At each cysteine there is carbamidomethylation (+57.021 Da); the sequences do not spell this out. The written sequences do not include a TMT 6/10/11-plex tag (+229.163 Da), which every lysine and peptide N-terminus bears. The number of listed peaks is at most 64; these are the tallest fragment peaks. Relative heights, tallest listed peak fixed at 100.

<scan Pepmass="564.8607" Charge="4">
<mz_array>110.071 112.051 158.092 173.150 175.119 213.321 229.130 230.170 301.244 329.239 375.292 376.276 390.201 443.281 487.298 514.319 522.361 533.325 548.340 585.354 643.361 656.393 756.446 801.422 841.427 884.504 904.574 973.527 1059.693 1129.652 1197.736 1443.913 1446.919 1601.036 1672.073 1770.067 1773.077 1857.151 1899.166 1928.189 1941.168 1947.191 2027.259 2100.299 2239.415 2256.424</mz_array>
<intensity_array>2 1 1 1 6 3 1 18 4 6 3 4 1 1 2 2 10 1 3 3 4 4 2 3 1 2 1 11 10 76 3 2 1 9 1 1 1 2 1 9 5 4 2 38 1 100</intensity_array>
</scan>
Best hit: VAGGAAPSKPASAKK, 99%
Mods: only the fixed ones; Formula: C90[13C]16H182N22[15N]4O26; Bonds covered: 7 of 14; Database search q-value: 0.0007; Source protein: Nucleolar and coiled-body phosphoprotein 1 (NOLC1, Q14978); Protein positions: 497-511; Organism: Homo sapiens; Observed mass: 2255.414 Da; Residues whose order the peaks leave open: P7-K9, P10-K14
Ion assignments: whole tag at 230.170, a1 at 301.244, b1 at 329.239, y1 at 376.276, b4 at 514.319, b5 at 585.354, b6 at 656.393, y6 at 1059.693, b9 at 1197.736, y9 at 1601.036, y10 at 1672.073, y13 at 1857.151, y14 at 1928.189, parent at 2256.424

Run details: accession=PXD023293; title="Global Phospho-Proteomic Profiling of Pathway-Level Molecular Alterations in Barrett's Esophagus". Sample: Homo sapiens. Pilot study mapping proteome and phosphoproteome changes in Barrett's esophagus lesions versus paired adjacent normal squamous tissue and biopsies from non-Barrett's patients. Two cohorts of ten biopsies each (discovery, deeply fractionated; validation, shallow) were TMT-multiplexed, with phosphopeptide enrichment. Conditions of this sample: material: esophageal biopsy; multiplexed: Barrett's esophagus, paired adjacent normal and non-Barrett's control biopsies. Proteins were cut into peptides with trypsin. Source instrument: Q Exactive HF-X. Where isotope peaks gave a fragment's charge, it was converted to its singly charged m/z.